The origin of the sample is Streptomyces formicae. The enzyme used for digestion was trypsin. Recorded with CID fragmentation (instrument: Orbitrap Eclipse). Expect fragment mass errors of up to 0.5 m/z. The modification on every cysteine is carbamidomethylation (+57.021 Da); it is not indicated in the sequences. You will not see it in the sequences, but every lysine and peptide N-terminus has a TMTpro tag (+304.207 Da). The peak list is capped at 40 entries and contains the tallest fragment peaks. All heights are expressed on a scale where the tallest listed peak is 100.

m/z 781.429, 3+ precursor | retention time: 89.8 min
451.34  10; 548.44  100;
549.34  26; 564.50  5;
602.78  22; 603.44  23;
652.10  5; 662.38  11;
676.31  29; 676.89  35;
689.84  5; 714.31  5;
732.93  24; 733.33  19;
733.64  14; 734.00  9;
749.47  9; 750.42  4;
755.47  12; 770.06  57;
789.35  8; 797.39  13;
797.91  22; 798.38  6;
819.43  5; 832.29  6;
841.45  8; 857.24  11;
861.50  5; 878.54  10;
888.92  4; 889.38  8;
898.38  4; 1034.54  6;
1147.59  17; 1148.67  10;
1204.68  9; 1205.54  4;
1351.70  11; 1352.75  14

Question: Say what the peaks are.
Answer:
451.34 → y1
548.44 → y2
549.34 → y2 isotope
602.78 → b9^2+
662.38 → y3
676.31 → b10^2+
732.93 → b11^2+
749.47 → y4
750.42 → y4 isotope
797.91 → b12^2+
861.50 → y5-17
878.54 → y5
888.92 → b14-18^2+
1034.54 → b7
1147.59 → b8
1148.67 → b8 isotope
1204.68 → b9
1205.54 → b9 isotope
1351.70 → b10

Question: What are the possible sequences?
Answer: LASDVEDLGFIESNPK (99%)